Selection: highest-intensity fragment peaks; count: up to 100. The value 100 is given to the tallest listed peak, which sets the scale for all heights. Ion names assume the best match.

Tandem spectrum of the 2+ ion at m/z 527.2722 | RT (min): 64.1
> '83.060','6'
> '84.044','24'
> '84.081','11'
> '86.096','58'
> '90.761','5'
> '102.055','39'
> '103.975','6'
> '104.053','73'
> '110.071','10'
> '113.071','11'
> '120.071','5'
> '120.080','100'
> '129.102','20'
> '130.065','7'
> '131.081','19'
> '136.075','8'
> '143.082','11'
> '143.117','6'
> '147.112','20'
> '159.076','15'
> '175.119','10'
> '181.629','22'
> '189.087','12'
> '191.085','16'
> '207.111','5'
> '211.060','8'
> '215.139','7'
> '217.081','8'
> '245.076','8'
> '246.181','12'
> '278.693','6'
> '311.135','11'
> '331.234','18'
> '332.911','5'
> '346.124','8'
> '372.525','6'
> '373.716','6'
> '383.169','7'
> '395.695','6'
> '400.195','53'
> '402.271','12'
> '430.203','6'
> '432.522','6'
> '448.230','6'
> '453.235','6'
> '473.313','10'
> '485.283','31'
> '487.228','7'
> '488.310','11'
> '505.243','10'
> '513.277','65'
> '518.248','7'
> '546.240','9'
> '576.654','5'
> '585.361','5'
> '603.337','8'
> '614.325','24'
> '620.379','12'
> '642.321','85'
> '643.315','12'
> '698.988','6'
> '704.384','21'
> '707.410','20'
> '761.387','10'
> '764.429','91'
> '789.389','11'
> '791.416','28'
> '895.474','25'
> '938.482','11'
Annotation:
84.081 K-NH3 immonium
86.096 L/I immonium
104.053 M immonium
120.080 F immonium
129.102 y1-H2O
131.081 a2
147.112 y1
159.076 b2
331.234 y3
373.716 y8-H2O^2
402.271 y4
473.313 y5
620.379 y6
707.410 y7
764.429 y8
895.474 y9
Matches:
1. ASMGSFAAALK - confident, 99%
Modified residues: none; Molecular formula: C46H76N12O14S; Calculated mass: 1052.5325 Da; Mass error: -2.5 ppm; Intensity explained: 41%; Bond coverage: 8 of 10

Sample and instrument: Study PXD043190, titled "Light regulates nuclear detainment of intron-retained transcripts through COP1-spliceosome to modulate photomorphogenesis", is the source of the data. The biological source of the sample is Arabidopsis thaliana. The sample: genotype: DCS3 overexpression (HA tag); treatment: immunoprecipitation bait DCS3 (HA tag). The proteins were cleaved with trypsin. Instrument used: Orbitrap Fusion. Fragmentation used: HCD.